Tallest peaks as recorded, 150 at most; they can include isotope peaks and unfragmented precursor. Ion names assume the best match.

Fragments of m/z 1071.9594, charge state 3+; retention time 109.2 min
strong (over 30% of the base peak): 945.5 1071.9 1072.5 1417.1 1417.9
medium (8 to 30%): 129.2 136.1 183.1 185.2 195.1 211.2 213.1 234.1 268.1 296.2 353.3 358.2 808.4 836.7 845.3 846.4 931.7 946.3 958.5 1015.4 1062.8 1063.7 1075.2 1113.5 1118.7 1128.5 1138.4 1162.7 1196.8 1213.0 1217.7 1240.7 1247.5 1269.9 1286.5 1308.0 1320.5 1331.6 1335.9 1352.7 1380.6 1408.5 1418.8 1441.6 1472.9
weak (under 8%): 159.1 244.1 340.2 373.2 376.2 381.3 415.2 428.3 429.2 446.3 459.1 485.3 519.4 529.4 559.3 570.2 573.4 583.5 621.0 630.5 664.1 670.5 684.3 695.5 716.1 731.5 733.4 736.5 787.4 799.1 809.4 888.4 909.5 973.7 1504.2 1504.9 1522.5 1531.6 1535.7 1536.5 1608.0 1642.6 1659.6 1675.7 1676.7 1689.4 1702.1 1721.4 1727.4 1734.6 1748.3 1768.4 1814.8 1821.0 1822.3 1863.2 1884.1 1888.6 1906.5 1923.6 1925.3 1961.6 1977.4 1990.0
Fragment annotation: y26+++ 945.5 | y26++ 1417.1 | b3 268.1 | y26-H2O++ 1408.5 | y28+++ 1015.4 | y8 808.4 | y23++ 1269.9 | y1-H2O 129.2 | y22++ 1213.0 | y20++ 1113.5 | y21++ 1162.7 | imm. Y 136.1 | a4 353.3 | y28++ 1522.5 | y8 iso1 809.4 | y9 909.5 | b4 381.3 | y3 373.2 | y10++ 519.4 | b6-H2O 559.3
Rank 1: GLPIPVVITVYADRSFTFVTKTPPAAVLLK (90%)
Modifications: none
Monoisotopic mass: 3212.8577 Da
Precursor neutral mass: 3212.856 Da
Order taken from the database: G1-L2, P5-V7, Y11-T20, P23-V27, L28-K30

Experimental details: Proteins were subjected to digestion with trypsin. Acquisition details: instrument Orbitrap Fusion, fragmentation HCD. Fragment m/z values are accurate only to about 0.5.